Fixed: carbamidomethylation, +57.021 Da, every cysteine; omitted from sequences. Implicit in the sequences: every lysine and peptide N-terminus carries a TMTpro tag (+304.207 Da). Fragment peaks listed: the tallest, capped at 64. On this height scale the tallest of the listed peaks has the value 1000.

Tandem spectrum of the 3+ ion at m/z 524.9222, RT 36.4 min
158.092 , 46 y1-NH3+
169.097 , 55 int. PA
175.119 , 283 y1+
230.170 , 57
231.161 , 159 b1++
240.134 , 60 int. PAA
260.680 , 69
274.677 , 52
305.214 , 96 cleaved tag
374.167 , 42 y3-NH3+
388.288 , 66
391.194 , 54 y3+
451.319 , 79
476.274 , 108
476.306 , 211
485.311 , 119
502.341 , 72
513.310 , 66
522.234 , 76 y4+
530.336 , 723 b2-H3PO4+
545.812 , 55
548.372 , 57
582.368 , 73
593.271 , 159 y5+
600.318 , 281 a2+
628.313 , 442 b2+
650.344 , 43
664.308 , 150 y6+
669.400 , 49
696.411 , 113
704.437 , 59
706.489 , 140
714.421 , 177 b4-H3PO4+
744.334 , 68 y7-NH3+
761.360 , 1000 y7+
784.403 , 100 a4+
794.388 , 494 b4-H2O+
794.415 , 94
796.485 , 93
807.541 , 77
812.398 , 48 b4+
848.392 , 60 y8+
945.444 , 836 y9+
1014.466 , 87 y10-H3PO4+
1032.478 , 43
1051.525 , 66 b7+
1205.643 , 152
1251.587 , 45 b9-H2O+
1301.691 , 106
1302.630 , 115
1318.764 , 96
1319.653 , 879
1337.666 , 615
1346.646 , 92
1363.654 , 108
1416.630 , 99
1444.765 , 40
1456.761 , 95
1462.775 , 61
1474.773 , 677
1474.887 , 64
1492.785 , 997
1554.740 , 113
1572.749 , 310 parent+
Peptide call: RS(+79.97)PSPAAMSER
Match probability: 0.99
Close rivals: nothing close
Modifications: phosphorylation on S2 | Calculated mass: 1571.7452 Da | Precursor error: -0.3 ppm | Backbone bonds with an ion: 9 of 10 | Order not fixed by the main ion series: S9-E10

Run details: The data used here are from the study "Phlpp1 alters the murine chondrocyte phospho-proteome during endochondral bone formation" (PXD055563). Source species: Mus musculus. The sample: material: chondrocytes; extract: phosphopeptide enriched (Fe-NTA); fraction: 11. Protease: trypsin. Which instrument? Orbitrap Fusion Lumos.